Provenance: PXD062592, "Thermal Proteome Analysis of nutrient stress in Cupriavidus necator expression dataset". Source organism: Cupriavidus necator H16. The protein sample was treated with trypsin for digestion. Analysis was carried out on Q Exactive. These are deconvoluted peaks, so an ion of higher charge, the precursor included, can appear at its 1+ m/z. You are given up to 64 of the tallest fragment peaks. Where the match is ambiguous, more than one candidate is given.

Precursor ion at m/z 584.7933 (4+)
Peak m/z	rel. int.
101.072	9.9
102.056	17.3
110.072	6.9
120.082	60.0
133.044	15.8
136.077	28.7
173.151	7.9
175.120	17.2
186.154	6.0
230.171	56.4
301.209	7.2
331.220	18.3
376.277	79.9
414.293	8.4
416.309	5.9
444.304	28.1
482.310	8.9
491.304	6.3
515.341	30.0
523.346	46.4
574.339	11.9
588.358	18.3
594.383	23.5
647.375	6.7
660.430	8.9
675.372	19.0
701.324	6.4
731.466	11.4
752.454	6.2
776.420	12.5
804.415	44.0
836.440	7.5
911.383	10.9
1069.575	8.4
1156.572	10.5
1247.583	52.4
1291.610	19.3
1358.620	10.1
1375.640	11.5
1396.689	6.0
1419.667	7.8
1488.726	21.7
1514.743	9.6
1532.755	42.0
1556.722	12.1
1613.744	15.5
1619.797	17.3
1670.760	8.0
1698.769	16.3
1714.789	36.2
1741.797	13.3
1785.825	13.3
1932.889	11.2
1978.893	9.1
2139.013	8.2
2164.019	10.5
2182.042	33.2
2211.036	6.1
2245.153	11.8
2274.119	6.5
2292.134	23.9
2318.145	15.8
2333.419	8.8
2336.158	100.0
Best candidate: unidentified
Measured neutral mass: 2335.144 Da